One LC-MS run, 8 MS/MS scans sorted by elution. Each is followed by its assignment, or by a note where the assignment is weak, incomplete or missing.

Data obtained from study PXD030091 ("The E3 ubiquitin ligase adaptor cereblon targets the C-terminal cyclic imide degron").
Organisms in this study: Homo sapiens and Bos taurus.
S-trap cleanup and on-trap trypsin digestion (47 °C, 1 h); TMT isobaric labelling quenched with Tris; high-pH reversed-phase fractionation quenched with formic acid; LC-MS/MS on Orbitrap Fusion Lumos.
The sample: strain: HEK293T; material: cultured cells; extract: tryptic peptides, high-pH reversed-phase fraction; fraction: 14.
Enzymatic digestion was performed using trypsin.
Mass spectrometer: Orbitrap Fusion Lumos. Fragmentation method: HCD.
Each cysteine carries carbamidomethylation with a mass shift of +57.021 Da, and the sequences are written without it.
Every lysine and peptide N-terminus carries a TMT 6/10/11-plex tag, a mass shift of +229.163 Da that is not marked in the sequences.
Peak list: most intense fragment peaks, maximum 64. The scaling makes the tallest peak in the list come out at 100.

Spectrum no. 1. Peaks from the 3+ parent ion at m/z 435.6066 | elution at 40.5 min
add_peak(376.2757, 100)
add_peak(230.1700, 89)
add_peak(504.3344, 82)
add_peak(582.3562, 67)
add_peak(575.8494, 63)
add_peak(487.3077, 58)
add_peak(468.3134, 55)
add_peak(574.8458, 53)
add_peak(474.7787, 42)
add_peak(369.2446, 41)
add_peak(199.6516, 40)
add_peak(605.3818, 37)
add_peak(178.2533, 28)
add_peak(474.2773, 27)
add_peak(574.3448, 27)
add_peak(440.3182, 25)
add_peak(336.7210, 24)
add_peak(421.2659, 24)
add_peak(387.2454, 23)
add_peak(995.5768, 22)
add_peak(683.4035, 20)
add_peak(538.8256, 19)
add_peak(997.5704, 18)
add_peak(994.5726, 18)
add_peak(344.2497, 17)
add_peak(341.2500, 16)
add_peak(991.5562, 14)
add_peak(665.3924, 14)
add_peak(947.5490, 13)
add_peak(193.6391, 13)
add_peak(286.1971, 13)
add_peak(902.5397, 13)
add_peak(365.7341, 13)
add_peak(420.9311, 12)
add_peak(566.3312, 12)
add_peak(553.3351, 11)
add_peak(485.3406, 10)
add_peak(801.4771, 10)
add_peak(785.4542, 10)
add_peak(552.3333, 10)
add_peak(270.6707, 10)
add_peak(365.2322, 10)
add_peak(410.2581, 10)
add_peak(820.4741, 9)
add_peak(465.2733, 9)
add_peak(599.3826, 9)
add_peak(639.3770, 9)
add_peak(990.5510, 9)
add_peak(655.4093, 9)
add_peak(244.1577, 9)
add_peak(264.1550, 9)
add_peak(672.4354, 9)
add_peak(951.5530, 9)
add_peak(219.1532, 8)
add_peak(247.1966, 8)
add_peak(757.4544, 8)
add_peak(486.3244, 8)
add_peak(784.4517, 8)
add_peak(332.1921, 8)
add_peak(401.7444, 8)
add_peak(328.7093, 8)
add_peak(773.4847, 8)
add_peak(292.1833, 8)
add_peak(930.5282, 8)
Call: none found
Observed mass: 1303.798 Da

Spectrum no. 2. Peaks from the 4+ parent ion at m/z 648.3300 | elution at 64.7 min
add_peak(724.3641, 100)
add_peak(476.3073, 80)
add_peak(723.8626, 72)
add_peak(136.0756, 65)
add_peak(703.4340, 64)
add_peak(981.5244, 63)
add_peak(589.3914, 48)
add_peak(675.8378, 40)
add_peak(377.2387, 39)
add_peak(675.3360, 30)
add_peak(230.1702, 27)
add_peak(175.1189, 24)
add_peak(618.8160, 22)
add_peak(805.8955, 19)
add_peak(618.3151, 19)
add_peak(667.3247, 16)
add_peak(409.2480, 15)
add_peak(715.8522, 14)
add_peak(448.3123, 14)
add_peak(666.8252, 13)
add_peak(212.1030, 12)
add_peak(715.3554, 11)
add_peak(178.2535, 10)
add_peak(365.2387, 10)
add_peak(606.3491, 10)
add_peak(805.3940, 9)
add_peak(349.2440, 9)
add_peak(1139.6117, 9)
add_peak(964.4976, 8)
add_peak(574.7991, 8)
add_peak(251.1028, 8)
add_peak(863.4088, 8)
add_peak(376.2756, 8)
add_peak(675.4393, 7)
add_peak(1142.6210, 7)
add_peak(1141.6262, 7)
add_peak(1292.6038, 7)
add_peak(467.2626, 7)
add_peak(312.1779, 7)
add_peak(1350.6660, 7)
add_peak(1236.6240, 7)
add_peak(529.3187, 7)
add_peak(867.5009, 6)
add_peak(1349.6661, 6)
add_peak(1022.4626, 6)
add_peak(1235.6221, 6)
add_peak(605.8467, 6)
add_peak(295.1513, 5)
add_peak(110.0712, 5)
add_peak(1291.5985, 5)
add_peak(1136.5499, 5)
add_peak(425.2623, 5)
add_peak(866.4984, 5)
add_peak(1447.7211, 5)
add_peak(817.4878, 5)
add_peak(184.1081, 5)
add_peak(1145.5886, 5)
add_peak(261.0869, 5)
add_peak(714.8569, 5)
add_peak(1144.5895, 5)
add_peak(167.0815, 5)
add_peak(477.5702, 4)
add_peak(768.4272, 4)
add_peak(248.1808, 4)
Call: no peptide assigned
Observed mass: 2589.291 Da

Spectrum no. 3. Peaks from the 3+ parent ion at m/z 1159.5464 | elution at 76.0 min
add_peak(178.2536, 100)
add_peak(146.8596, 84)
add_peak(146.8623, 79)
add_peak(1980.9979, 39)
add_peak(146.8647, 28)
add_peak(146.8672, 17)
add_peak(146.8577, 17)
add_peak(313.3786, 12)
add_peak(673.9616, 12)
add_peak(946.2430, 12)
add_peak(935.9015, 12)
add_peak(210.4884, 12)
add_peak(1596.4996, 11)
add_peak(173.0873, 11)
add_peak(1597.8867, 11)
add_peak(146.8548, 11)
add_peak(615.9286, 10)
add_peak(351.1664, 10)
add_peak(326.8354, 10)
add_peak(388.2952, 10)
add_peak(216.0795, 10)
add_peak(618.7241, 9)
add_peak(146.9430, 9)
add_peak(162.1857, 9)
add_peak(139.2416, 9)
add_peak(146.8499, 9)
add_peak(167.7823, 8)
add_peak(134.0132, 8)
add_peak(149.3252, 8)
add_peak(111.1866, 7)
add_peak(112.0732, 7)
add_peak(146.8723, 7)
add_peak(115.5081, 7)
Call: not identified
Observed mass: 3475.617 Da

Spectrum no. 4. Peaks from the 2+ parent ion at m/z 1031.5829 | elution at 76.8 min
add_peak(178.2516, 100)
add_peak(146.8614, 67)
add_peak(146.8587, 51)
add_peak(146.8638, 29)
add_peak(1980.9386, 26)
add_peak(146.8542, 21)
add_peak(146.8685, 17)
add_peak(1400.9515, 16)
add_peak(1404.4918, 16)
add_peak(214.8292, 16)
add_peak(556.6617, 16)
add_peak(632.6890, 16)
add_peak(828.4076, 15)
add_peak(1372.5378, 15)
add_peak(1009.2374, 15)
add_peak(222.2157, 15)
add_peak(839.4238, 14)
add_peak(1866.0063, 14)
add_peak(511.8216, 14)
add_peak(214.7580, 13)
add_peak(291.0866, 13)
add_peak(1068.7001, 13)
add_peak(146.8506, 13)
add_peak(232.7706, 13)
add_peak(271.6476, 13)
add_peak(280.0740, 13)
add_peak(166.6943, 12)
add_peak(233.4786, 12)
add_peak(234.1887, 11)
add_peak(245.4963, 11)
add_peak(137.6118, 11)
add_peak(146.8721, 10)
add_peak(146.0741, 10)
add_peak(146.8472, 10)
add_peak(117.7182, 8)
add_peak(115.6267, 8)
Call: unassigned
Observed mass: 2061.151 Da

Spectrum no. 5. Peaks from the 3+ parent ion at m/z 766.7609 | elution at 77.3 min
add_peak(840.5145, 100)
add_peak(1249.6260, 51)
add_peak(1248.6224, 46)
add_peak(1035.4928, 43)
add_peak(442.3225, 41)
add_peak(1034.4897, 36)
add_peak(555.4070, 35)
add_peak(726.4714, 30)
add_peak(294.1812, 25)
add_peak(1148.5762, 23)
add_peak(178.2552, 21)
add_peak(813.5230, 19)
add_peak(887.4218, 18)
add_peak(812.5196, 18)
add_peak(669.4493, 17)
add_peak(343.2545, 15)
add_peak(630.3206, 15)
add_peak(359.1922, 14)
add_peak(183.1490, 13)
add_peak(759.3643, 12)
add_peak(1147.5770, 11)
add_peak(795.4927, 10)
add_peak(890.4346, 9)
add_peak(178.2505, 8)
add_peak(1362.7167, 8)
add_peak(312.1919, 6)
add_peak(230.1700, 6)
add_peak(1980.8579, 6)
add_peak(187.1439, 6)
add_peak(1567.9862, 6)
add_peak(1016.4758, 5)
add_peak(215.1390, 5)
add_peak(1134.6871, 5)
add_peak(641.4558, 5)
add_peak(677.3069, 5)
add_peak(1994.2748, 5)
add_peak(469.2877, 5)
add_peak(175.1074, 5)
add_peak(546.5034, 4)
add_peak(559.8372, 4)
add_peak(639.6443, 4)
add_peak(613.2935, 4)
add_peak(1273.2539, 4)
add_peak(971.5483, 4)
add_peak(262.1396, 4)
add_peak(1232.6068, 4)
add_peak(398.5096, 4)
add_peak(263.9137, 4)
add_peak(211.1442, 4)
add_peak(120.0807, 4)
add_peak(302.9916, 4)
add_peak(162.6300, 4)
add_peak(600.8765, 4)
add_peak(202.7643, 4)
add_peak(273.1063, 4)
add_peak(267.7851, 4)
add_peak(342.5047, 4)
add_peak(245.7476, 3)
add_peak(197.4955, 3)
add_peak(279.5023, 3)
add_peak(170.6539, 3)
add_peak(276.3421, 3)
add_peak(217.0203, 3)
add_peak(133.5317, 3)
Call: not identified
Observed mass: 2297.261 Da

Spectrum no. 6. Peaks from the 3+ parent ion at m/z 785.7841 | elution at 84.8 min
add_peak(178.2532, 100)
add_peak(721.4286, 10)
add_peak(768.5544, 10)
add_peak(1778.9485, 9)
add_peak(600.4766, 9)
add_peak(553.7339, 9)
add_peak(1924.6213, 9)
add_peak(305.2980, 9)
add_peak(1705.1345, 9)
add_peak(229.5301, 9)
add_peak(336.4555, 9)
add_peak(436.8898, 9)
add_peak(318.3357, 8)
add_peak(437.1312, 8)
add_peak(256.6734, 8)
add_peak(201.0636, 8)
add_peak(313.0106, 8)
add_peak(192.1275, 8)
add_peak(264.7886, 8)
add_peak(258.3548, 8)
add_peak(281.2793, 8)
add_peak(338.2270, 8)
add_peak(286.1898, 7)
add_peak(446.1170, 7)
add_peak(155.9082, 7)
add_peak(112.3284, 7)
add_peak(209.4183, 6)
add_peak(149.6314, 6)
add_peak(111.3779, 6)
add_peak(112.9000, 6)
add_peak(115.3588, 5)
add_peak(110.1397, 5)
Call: not identified
Observed mass: 2354.330 Da

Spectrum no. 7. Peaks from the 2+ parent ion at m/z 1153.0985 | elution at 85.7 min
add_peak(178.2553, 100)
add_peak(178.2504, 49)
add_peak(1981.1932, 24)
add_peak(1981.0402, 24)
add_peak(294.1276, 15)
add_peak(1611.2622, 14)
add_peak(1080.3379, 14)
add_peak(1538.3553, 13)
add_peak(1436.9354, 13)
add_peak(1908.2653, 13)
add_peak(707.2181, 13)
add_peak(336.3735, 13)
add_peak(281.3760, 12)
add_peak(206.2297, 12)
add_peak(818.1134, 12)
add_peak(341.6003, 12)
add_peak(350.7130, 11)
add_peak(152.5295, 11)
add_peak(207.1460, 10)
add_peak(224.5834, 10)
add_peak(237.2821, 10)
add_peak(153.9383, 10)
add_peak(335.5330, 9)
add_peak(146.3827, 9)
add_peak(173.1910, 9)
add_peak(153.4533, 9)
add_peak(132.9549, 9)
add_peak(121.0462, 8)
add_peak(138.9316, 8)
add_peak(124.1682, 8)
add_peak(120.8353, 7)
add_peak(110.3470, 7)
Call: no confident match
Observed mass: 2304.182 Da

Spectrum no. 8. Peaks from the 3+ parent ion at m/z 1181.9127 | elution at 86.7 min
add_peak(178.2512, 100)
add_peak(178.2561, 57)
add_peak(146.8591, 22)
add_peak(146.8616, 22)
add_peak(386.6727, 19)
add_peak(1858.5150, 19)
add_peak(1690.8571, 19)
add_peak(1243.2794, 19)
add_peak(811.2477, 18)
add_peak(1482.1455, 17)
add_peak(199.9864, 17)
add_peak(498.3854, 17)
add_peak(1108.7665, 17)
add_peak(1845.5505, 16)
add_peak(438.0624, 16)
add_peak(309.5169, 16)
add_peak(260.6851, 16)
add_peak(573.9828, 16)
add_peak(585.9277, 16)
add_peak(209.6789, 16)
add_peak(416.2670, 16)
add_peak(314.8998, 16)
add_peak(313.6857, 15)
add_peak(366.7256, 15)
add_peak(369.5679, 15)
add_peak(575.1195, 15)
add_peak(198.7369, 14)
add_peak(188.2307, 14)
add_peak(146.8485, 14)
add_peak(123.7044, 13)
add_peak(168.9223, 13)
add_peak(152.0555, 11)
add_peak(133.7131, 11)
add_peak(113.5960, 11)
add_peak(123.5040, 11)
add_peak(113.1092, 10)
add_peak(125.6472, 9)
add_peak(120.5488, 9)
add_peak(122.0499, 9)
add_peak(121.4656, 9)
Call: no peptide assigned
Observed mass: 3542.716 Da